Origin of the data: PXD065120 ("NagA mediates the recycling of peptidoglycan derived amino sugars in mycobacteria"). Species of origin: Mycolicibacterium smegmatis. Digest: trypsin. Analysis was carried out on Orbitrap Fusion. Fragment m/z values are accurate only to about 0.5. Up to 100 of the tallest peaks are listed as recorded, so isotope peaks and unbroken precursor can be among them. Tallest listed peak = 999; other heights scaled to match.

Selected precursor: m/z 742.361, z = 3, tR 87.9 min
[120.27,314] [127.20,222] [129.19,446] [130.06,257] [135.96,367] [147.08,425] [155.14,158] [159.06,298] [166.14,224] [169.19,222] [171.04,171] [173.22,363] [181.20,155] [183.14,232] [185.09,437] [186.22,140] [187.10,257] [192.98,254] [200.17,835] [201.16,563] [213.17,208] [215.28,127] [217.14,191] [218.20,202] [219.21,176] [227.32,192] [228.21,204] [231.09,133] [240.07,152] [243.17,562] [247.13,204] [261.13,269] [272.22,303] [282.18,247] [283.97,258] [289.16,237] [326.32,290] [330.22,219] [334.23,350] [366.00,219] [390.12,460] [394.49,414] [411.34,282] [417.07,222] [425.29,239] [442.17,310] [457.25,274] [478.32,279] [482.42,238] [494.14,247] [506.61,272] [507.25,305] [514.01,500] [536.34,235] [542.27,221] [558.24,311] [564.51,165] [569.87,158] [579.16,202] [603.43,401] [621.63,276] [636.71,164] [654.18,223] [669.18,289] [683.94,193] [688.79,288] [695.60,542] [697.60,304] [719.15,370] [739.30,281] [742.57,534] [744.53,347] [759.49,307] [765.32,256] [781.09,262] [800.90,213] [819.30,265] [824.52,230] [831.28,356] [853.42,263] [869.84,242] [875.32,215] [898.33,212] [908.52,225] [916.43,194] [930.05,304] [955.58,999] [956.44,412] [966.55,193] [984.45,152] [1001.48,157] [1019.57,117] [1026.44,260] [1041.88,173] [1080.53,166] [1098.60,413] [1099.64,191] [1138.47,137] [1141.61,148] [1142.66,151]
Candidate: AGNM[Oxidation]LSVFFTDAPVHDFAAAK
Probability correct: 0.99
Mods: oxidation on M4 | Formula: C101H149N25O30S | Matched intensity: 26% | Measured neutral mass: 2224.061 Da
Peak assignments:
y1: 147.08
y2: 218.20
y3: 289.16
y5: 507.25
y7: 759.49
y9: 955.58
y10: 1026.44
y10++: 514.01
y11: 1141.61
y13++: 695.60
b3: 243.17
b4: 390.12
y2-H2O: 200.17
b9-NH3: 966.55
b2 or y1-H2O: 129.19
Imm-F: 120.27
y9 M+1: 956.44